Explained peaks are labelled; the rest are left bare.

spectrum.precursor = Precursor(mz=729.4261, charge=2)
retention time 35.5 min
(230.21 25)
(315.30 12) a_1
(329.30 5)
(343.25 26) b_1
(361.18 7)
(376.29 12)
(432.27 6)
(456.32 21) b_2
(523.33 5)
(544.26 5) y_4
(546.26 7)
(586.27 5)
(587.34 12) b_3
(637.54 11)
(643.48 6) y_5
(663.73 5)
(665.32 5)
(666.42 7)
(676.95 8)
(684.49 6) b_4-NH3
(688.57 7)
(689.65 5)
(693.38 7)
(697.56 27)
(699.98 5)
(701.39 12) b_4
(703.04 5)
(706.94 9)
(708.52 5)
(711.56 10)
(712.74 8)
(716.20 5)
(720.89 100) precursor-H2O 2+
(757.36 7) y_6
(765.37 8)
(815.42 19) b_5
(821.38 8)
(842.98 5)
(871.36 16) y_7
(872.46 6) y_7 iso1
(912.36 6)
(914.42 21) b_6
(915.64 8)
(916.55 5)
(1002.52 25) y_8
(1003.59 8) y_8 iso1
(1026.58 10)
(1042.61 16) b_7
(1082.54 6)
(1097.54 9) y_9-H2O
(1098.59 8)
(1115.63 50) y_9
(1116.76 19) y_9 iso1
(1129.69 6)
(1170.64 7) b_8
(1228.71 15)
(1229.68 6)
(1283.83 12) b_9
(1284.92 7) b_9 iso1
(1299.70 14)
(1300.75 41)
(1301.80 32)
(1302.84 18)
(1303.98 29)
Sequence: (tmt)-ILMNNVQQLR, 0.99
Modified residues: a TMT 6/10/11-plex tag on the N-terminus | Formula: C60[13C]4H113N18[15N]O17S | Monoisotopic mass: 1456.8387 Da | Error: -0.7 ppm | Matched intensity: 50% | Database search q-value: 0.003 | Measured neutral mass: 1456.838 Da | Stretches of unproven order: none

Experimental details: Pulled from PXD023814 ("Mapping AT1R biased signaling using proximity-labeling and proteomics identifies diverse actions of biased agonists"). Organism of origin: Homo sapiens. The digesting enzyme was trypsin. These are CID spectra. Fragment masses are of low resolution, good to about 0.5 m/z.